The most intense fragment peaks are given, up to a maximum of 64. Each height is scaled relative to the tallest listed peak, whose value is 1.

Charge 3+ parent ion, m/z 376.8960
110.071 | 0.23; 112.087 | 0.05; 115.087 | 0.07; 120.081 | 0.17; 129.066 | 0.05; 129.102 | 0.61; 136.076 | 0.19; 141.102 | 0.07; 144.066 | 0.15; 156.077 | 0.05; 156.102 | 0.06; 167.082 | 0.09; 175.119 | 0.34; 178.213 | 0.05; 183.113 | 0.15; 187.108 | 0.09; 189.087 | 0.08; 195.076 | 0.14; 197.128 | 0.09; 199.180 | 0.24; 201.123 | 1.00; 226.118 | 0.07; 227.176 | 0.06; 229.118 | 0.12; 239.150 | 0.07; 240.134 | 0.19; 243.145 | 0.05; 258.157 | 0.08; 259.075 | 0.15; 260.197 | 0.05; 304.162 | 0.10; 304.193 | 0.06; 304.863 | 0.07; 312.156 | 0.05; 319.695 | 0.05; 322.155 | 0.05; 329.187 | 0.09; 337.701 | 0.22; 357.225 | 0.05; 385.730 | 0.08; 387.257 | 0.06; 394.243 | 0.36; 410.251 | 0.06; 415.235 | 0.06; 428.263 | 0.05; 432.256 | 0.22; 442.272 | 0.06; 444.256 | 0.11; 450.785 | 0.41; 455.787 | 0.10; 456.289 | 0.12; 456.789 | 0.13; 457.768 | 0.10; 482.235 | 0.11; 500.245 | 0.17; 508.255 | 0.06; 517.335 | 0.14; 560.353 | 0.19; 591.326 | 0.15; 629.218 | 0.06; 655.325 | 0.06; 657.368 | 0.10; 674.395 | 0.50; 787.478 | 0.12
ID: DLLLNKKER, probability 99%
PTMs: none
Chemical formula: C49H89N15O15
Precursor mass error: -0.1 ppm
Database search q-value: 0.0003
From protein: Unconventional myosin-Ie (MYO1E, Q12965)
Location: 724-732
Taxon: Homo sapiens
Measured neutral mass: 1127.666 Da
Stretches of unproven order: D1-L2
Annotated peaks:
| m/z | ion |
|---|---|
| 112.087 | imm R-NH3 |
| 175.119 | y1 |
| 199.180 | LL-CO internal |
| 201.123 | a2 |
| 227.176 | LL internal |
| 229.118 | b2 |
| 243.145 | NK internal |
| 304.162 | y2 |
| 329.187 | y5-NH3++ |
| 337.701 | y5++ |
| 385.730 | y6-NH3++ |
| 394.243 | y6++ |
| 432.256 | y3 |
| 442.272 | y7-NH3++ |
| 450.785 | y7++ |
| 560.353 | y4 |
| 657.368 | y5-NH3 |
| 674.395 | y5 |
| 787.478 | y6 |

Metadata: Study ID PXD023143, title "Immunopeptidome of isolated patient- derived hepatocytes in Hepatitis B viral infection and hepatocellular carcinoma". organism=Homo sapiens. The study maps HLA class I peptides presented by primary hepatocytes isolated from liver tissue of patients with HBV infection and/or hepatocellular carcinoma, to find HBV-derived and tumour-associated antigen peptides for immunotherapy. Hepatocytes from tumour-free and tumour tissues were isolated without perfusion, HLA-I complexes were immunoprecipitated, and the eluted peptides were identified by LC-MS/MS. HLA-I immunoprecipitation from isolated hepatocytes; peptides eluted with 0.15% TFA, 10 kDa filtered, C18/HLB desalted; nanoLC (50 cm C18, 2 h gradient) on Orbitrap Fusion Lumos, positive mode, DDA with HCD fragmentation. The sample: extract: HLA-I bound peptides (immunoprecipitation). The spectra come from peptides that were not subjected to protease digestion. Tandem mass spectra were obtained on Orbitrap Fusion Lumos by means of HCD fragmentation.